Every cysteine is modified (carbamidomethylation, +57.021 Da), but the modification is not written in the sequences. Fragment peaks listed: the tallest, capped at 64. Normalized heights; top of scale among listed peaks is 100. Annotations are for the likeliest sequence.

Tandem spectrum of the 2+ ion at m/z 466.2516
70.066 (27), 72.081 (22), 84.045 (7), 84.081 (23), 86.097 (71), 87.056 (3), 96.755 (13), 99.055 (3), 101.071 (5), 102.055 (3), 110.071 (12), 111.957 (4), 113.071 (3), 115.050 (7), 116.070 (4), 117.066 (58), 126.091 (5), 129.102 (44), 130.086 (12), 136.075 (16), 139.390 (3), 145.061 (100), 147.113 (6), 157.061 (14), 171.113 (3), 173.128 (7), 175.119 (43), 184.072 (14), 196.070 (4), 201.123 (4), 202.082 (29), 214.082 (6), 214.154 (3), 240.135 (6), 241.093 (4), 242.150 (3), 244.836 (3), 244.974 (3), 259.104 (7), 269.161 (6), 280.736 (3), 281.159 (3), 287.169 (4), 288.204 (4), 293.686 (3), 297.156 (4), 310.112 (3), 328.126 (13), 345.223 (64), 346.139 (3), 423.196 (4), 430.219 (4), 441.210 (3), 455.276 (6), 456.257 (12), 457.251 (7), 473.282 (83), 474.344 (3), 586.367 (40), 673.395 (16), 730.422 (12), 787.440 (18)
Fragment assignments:
m/z 175.12: y1
m/z 288.20: y2
m/z 345.22: y3
m/z 473.28: y4
m/z 586.37: y5
m/z 293.69: y5++
m/z 673.40: y6
m/z 730.42: y7
m/z 787.44: y8
m/z 145.06: b2
m/z 202.08: b3
m/z 259.10: b4
m/z 346.14: b5
m/z 455.28: y4-H2O
m/z 456.26: y4-NH3
m/z 184.07: b3-H2O
m/z 241.09: b4-H2O
m/z 328.13: b5-H2O
m/z 441.21: b6-H2O
m/z 117.07: a2
m/z 457.25: precursor-H2O++
m/z 87.06: internal GG-CO
m/z 115.05: internal GG
m/z 171.11: internal GI
m/z 173.13: internal SI-CO
m/z 201.12: internal SI
m/z 214.15: internal IQ-CO
m/z 242.15: internal IQ
m/z 84.05: imm. Q-NH3
m/z 86.10: imm. L/I
m/z 101.07: imm. Q
Shortlist:
1. SGGGSIQGIR, probability 99%
Chemical formula: C37H66N14O14
Precursor error: +0.4 ppm
Share of listed intensity explained: 71%
Bond coverage: 8 of 9
Source protein: FAD/NAD(P)-binding domain-containing protein (TRIADDRAFT_31061, B3S8E7)
Position in protein: 378-387
Residues whose order the peaks leave open: S1-G2

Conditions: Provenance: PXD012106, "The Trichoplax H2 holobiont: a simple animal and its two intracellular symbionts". The biological material was derived from Trichoplax sp. H2. Sample details: material: whole animals. Peptides were generated by digestion with trypsin. The measurements used Q Exactive as the mass spectrometer and HCD for fragmentation.